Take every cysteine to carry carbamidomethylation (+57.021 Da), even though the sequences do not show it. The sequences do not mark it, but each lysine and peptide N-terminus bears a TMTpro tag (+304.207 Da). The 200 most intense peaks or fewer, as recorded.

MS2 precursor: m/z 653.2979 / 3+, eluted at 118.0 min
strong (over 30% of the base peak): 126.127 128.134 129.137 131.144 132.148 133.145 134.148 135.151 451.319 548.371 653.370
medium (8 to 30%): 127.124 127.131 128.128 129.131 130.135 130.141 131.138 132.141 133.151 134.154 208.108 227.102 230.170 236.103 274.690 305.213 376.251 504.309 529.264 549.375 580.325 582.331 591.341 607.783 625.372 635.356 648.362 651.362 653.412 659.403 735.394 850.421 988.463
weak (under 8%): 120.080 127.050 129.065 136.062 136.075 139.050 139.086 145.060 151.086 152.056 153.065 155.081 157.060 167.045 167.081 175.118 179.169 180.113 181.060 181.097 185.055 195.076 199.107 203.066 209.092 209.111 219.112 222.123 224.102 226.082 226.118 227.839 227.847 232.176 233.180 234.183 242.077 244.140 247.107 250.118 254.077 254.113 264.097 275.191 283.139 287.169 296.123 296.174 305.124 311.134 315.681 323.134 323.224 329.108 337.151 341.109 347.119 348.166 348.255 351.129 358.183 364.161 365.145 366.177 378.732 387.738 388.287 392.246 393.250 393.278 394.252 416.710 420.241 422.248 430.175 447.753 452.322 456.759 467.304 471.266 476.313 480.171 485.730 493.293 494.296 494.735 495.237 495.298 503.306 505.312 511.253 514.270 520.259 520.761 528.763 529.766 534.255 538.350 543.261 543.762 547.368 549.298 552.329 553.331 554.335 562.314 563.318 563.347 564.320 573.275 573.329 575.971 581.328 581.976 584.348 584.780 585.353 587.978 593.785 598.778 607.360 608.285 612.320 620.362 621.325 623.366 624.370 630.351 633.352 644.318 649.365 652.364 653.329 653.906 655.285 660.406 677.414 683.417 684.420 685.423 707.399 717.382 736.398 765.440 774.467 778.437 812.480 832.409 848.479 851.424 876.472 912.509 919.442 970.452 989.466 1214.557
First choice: AQSGSDS(ph)S(ph)PEPK [99%]
PTMs: phosphorylation on S7 and phosphorylation on S8 | Monoisotopic mass: 1956.8728 Da | Share of listed intensity explained: 61% | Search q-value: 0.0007 | Protein match: Serine/arginine repetitive matrix protein 2 (SRRM2, Q9UQ35)
Assigned peaks:
126.127: tag reporter
127.050: internal SG-H2O
127.124: tag reporter
127.131: tag reporter
128.128: tag reporter
128.134: tag reporter
129.131: tag reporter
129.137: tag reporter
130.135: tag reporter
130.141: tag reporter
131.138: tag reporter
131.144: tag reporter
132.141: tag reporter
132.148: tag reporter
133.145: tag reporter
133.151: tag reporter
134.148: tag reporter
134.154: tag reporter
135.151: tag reporter
145.060: internal SG
185.055: internal SD-H2O
199.107: internal PE-CO
203.066: internal SD
209.092: internal PE-H2O
227.102: internal PE
274.690: y2++
275.191: y2++ 13C
305.213: cleaved tag
347.119: internal SGSD
348.255: a1+
376.251: b1+
378.732: y4-H2O++
387.738: y4++
422.248: y5-H3PO4++
451.319: y1+
452.322: y1+ 13C
476.313: a2+
504.309: b2+
505.312: b2+ 13C
548.371: y2+
549.375: y2+ 13C
563.347: a3+
573.329: b3-H2O+
591.341: b3+
630.351: b4-H2O+
648.362: b4+
649.365: b4+ 13C
659.403: y3-H2O+
660.406: y3-H2O+ 13C
677.414: y3+
707.399: a5+
717.382: b5-H2O+
735.394: b5+
736.398: b5+ 13C
774.467: y4+
832.409: b6-H2O+
850.421: b6+
851.424: b6+ 13C
919.442: b7-H3PO4+

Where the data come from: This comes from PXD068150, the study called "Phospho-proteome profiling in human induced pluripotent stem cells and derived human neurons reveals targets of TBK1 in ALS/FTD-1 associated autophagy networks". This one is from Homo sapiens. Sample conditions: method: TMTpro 18-plex, Orbitrap HCD MS2. The digest was prepared with trypsin. Peptides were fragmented with HCD.